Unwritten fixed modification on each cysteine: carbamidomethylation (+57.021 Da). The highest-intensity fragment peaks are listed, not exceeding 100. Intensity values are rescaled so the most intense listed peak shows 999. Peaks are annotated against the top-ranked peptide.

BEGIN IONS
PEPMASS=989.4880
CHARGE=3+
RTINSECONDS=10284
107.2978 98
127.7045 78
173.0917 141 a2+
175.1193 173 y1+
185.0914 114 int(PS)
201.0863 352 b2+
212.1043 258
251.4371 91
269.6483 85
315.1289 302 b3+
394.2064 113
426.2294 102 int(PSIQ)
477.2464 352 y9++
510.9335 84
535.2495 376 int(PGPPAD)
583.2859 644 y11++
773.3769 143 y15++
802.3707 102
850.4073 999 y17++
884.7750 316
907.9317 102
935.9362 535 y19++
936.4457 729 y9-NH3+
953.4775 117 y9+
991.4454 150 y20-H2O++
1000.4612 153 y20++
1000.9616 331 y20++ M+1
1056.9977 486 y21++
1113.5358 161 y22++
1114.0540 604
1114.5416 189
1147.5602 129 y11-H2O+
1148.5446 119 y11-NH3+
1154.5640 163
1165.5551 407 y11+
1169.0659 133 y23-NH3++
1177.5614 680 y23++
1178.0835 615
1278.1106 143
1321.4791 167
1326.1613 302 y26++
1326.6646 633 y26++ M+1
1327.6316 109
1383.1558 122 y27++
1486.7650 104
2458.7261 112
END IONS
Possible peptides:
  AENPSIQLLEGNPGPPADPDGGPRPQADR picked at isotope +1 (confidence 90%)
Calculated mass: 2964.4326 Da
Share of listed intensity explained: 72%
Protein match: Mitochondrial antiviral-signaling protein (MAVS, Q7Z434)
Protein positions: 471-499
Protein's organism: Homo sapiens
Order not shown by the fragments: A1-E2, P4-I6, G11-N12, P13-G14, P15-D18, P19-D20, G21-D28

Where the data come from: Sample source (organism): Homo sapiens. Experimental condition: fraction: 02. Method used for fragmentation: HCD.